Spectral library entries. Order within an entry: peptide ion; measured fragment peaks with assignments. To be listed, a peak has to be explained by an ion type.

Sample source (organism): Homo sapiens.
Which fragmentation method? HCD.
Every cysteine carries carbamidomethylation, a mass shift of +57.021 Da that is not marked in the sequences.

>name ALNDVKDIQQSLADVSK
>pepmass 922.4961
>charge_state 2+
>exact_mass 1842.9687
	<mz>129.103</mz><i>73</i> <y1-H2O+>
	<mz>130.087</mz><i>22</i> <y1-NH3+>
	<mz>147.114</mz><i>31</i> <y1+>
	<mz>157.135</mz><i>67</i> <a2+>
	<mz>185.129</mz><i>49</i> <b2+>
	<mz>201.125</mz><i>18</i> <int SL>
	<mz>216.136</mz><i>32</i> <y2-H2O+>
	<mz>230.079</mz><i>40</i> <int ND>
	<mz>234.146</mz><i>89</i> <y2+>
	<mz>286.142</mz><i>8</i> <int ADV>
	<mz>299.173</mz><i>17</i> <b3+>
	<mz>300.156</mz><i>14</i> <int LAD>
	<mz>329.148</mz><i>36</i> <int NDV>
	<mz>333.215</mz><i>85</i> <y3+>
	<mz>343.163</mz><i>22</i> <int LND>
	<mz>343.198</mz><i>8</i> <int DVK>
	<mz>387.189</mz><i>18</i> <int SLAD>
	<mz>414.200</mz><i>100</i> <b4+>
	<mz>448.244</mz><i>54</i> <y4+>
	<mz>485.277</mz><i>44</i> <a5+>
	<mz>496.244</mz><i>12</i> <b5-NH3+>
	<mz>513.267</mz><i>40</i> <b5+>
	<mz>519.281</mz><i>61</i> <y5+>
	<mz>597.811</mz><i>17</i> <b11-H2O++>
	<mz>632.360</mz><i>16</i> <y6+>
	<mz>666.362</mz><i>19</i> <y12++>
	<mz>715.906</mz><i>25</i> <y13++>
	<mz>719.398</mz><i>56</i> <y7+>
	<mz>738.382</mz><i>17</i> <b7-H2O+>
	<mz>756.394</mz><i>55</i> <b7+>
	<mz>829.447</mz><i>12</i> <y8-H2O+>
	<mz>830.431</mz><i>48</i> <y15++>
	<mz>847.460</mz><i>25</i> <y8+>
	<mz>869.475</mz><i>36</i> <b8+>
	<mz>913.987</mz><i>19</i> <precursor-NH3++>
	<mz>957.510</mz><i>8</i> <y9-H2O+>
	<mz>958.491</mz><i>39</i> <y9-NH3+>
	<mz>975.511</mz><i>32</i> <y9+>
	<mz>997.542</mz><i>28</i> <b9+>
	<mz>1088.600</mz><i>36</i> <y10+>
	<mz>1125.584</mz><i>15</i> <b10+>
	<mz>1186.614</mz><i>15</i> <y11-NH3+>
	<mz>1203.631</mz><i>93</i> <y11+>
	<mz>1331.721</mz><i>62</i> <y12+>
	<mz>1511.777</mz><i>13</i> <b14+>
Estimated probability: 99%

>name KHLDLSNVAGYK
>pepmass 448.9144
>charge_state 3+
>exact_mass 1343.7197
	<mz>110.072</mz><i>13</i> <imm. H>
	<mz>129.103</mz><i>32</i> <y1-H2O+>
	<mz>130.087</mz><i>20</i> <y1-NH3+>
	<mz>136.076</mz><i>34</i> <imm. Y>
	<mz>147.113</mz><i>33</i> <y1+>
	<mz>186.124</mz><i>7</i> <int NV-CO>
	<mz>201.124</mz><i>10</i> <int LS>
	<mz>202.082</mz><i>6</i> <int SN>
	<mz>214.119</mz><i>4</i> <int NV>
	<mz>223.156</mz><i>5</i> <int HL-CO>
	<mz>228.135</mz><i>4</i> <int VAG>
	<mz>229.118</mz><i>6</i> <int LD>
	<mz>239.126</mz><i>6</i> <b4-NH3++>
	<mz>247.640</mz><i>9</i> <b4++>
	<mz>249.135</mz><i>10</i> <b2-NH3+>
	<mz>251.151</mz><i>9</i> <int HL>
	<mz>266.161</mz><i>11</i> <b2+>
	<mz>292.166</mz><i>5</i> <y2-H2O+>
	<mz>310.176</mz><i>21</i> <y2+>
	<mz>338.694</mz><i>4</i> <b6-H2O++>
	<mz>361.235</mz><i>4</i> <b3-H2O+>
	<mz>362.217</mz><i>4</i> <b3-NH3+>
	<mz>366.178</mz><i>13</i> <int HLD>
	<mz>367.198</mz><i>50</i> <y3+>
	<mz>379.246</mz><i>11</i> <b3+>
	<mz>396.209</mz><i>5</i> <b7-NH3++>
	<mz>404.721</mz><i>5</i> <b7++>
	<mz>438.235</mz><i>100</i> <y4+>
	<mz>476.262</mz><i>6</i> <b4-H2O+>
	<mz>477.246</mz><i>9</i> <b4-NH3+>
	<mz>479.263</mz><i>5</i> <int HLDL>
	<mz>494.273</mz><i>26</i> <b4+>
	<mz>537.304</mz><i>30</i> <y5+>
	<mz>607.357</mz><i>12</i> <b5+>
	<mz>634.320</mz><i>8</i> <y6-NH3+>
	<mz>651.347</mz><i>19</i> <y6+>
	<mz>676.379</mz><i>7</i> <b6-H2O+>
	<mz>694.389</mz><i>10</i> <b6+>
	<mz>721.352</mz><i>11</i> <y7-NH3+>
	<mz>738.379</mz><i>14</i> <y7+>
	<mz>790.423</mz><i>6</i> <b7-H2O+>
	<mz>791.407</mz><i>9</i> <b7-NH3+>
	<mz>808.432</mz><i>29</i> <b7+>
Estimated probability: 99%

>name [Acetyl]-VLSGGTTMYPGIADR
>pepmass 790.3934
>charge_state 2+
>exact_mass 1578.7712
	<mz>114.091</mz><i>41</i> <a1+>
	<mz>136.076</mz><i>18</i> <imm. Y>
	<mz>173.129</mz><i>7</i> <int LS-CO>
	<mz>175.119</mz><i>39</i> <y1+>
	<mz>201.124</mz><i>11</i> <int LS>
	<mz>227.176</mz><i>57</i> <a2+>
	<mz>237.161</mz><i>10</i> <b2-H2O+>
	<mz>240.136</mz><i>8</i> <int LSG-H2O>
	<mz>242.150</mz><i>9</i> <int GIA>
	<mz>255.171</mz><i>26</i> <b2+>
	<mz>258.147</mz><i>12</i> <int LSG>
	<mz>268.167</mz><i>8</i> <int PGI>
	<mz>342.204</mz><i>11</i> <b3+>
	<mz>361.184</mz><i>8</i> <y3+>
	<mz>456.246</mz><i>7</i> <b5+>
	<mz>539.286</mz><i>9</i> <b6-H2O+>
	<mz>611.319</mz><i>7</i> <y6-NH3+>
	<mz>628.341</mz><i>66</i> <y6+>
	<mz>640.333</mz><i>10</i> <b7-H2O+>
	<mz>773.395</mz><i>7</i> <y7-H2O+>
	<mz>922.448</mz><i>30</i> <y8+>
	<mz>1023.492</mz><i>34</i> <y9+>
	<mz>1124.538</mz><i>16</i> <y10+>
	<mz>1181.565</mz><i>16</i> <y11+>
	<mz>1238.584</mz><i>36</i> <y12+>
	<mz>1307.606</mz><i>20</i> <y13-H2O+>
	<mz>1325.616</mz><i>100</i> <y13+>
Estimated probability: 99%